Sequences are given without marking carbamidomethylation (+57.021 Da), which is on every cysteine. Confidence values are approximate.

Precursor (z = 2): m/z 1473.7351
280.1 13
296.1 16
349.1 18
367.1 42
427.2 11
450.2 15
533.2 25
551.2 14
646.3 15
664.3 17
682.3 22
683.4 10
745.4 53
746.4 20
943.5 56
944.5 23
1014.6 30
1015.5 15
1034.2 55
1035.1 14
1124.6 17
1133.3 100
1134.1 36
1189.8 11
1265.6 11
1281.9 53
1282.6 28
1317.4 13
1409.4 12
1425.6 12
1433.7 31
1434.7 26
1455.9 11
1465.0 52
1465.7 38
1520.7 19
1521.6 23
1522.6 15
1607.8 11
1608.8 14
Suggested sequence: EPSAPSIPTPAYQSSPAGGHAPTPPTPAPR[+10.0083]
Confidence: near certain, 99%
Alternative assignments: none in contention
Theoretical neutral mass: 2945.4547 Da | Mass error: +0.3 ppm | Bond coverage: 14 of 29 | Source protein: Programmed cell death 6-interacting protein (PDCD6IP, Q8WUM4) | Residues: 716-745 | Neutral mass: 2945.456 Da | Order taken from the database: P2-S3, P5-S6, P8-T9, P10-Q13, P16-A17, G18-H20, P22-T23, P24-T26, P27-R30
Interpreted peaks:
- y4, 450.2
- y7 +PPT, 745.4
- y9 +PT, 943.5
- y10 +A, 1014.6
- y13 +GGH, 1265.6
- y15 +PA, 1433.7
- y16 +S, 1520.7
- y17 +S, 1607.8
- y21++, 1034.2
- y23++ +PT, 1133.3
- y24++ +I, 1189.8
- y26++ +PS, 1281.9
- y27++ +A, 1317.4
- y29++ +PS, 1409.4
- b7, 682.3
- y5-H2O, 533.2
- b3-H2O, 296.1
- b4-H2O, 367.1
- b7-H2O, 664.3
- b6-H2O or y5, 551.2
- parent-H2O++, 1465.0
- parent-NH3++, 1465.7
- b7 isotope, 683.4
- y7 isotope, 746.4
- y9 isotope, 944.5
- y10 isotope, 1015.5
- y15 isotope, 1434.7
- y17 isotope, 1608.8

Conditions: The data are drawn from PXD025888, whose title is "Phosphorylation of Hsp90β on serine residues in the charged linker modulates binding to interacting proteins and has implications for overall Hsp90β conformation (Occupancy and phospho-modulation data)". Source organism: Homo sapiens. Instrument for these spectra: Orbitrap Fusion. The fragment scans are low resolution (about ±0.5 m/z).